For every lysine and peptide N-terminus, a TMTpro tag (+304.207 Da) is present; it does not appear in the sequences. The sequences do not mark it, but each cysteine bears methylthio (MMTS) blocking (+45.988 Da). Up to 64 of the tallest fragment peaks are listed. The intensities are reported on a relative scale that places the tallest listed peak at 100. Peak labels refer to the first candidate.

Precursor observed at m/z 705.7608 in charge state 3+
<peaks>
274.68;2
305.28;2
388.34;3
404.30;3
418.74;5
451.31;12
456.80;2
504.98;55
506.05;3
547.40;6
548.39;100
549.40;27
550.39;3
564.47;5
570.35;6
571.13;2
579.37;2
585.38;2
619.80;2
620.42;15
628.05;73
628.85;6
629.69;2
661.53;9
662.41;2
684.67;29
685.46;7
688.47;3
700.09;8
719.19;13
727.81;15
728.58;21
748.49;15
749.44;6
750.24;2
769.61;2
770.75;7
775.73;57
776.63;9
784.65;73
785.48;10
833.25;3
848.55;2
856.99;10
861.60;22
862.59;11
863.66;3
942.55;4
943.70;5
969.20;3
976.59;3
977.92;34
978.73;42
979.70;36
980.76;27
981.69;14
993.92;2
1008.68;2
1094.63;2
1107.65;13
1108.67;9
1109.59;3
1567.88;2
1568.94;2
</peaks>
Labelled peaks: 274.68 y2^2 | 404.30 b1 | 418.74 b2^2 | 451.31 y1 | 504.98 b4^2 | 548.39 y2 | 549.40 y2 iso1 | 570.35 b5^2 | 628.05 b6^2 | 661.53 y3 | 662.41 y3 iso1 | 684.67 b7^2 | 700.09 precursor-H2O^3 | 719.19 b8-H2O^2 | 727.81 b8^2 | 748.49 y4 | 749.44 y4 iso1 | 775.73 b9-H2O^2 | 784.65 b9^2 | 833.25 b10^2 | 856.99 y10^2 | 861.60 y5 | 862.59 y5 iso1 | 976.59 y6 | 1008.68 b4 | 1107.65 y7 | 1108.67 y7 iso1 | 1567.88 b9
Best match: VKGDMDISLPK
Match confidence: confident, 99%
Molecular formula: C76[13C]21H166N16[15N]6O26S | Explained intensity: 67% | Backbone bonds with an ion: 9 of 10 | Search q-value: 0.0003 | Protein match: Neuroblast differentiation-associated protein AHNAK (AHNAK, Q09666) | Position in protein: 4607-4617 | Observed mass: 2114.261 Da | Stretches of unproven order: G3-D4

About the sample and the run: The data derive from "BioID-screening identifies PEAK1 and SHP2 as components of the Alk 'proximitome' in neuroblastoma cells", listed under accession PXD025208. organism=Homo sapiens. Sample details: strain: neuroblastoma cell line expressing inducible ALK-BirA*; material: cells; extract: streptavidin pull-down of biotinylated proteins. Protease: trypsin. Measured on Orbitrap Fusion Lumos (CID). The fragment scans are low resolution (about ±0.5 m/z).